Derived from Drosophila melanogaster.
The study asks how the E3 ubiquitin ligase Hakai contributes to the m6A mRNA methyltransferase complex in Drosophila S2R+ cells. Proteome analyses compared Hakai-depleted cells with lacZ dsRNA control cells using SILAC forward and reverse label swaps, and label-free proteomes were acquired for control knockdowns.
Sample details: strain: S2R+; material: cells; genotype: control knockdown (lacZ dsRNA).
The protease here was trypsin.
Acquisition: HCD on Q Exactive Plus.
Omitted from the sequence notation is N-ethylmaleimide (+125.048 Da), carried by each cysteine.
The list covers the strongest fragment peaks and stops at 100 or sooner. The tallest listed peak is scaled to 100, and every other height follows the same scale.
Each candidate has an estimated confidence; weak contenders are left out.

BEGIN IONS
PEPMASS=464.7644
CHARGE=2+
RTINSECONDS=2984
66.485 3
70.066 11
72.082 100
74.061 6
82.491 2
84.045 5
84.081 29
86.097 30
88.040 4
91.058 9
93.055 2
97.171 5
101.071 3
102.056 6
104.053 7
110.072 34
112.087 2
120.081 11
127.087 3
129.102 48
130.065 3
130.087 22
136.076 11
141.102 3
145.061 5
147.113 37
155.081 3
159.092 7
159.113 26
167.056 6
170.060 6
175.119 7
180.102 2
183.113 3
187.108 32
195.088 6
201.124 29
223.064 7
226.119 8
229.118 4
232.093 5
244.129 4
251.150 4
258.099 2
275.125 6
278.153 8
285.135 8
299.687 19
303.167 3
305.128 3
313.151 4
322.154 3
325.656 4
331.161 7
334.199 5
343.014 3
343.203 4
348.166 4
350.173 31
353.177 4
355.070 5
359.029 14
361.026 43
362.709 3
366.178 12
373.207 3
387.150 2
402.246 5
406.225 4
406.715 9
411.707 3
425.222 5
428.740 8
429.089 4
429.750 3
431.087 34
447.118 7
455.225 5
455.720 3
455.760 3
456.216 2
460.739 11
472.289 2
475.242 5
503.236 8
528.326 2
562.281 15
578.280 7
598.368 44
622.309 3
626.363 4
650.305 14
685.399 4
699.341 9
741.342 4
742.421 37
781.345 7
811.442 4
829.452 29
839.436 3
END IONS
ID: VSGSPVQVR
Certainty: 99%
Chemical formula: C39H69N13O13; Error: +0.5 ppm; Explained intensity: 36%; Measured neutral mass: 927.514 Da; Residues whose order the peaks leave open: P5-V6, Q7-V8
Annotation: 175.12: y_1 | 402.25: y_3 | 598.37: y_5 | 299.69: y_5++ | 685.40: y_6 | 343.20: y_6++ | 742.42: y_7 | 829.45: y_8 | 187.11: b_2 | 244.13: b_3 | 331.16: b_4 | 334.20: y_6-H2O++ | 362.71: y_7-H2O++ | 811.44: y_8-H2O | 406.23: y_8-H2O++ | 406.72: y_8-NH3++ | 226.12: b_3-H2O | 313.15: b_4-H2O | 159.11: a_2 | 303.17: a_4 | 455.76: p-H2O++ | 232.09: int(SGS) | 70.07: P immonium | 72.08: V immonium | 84.05: Q-NH3 immonium | 101.07: Q immonium | 112.09: R-NH3 immonium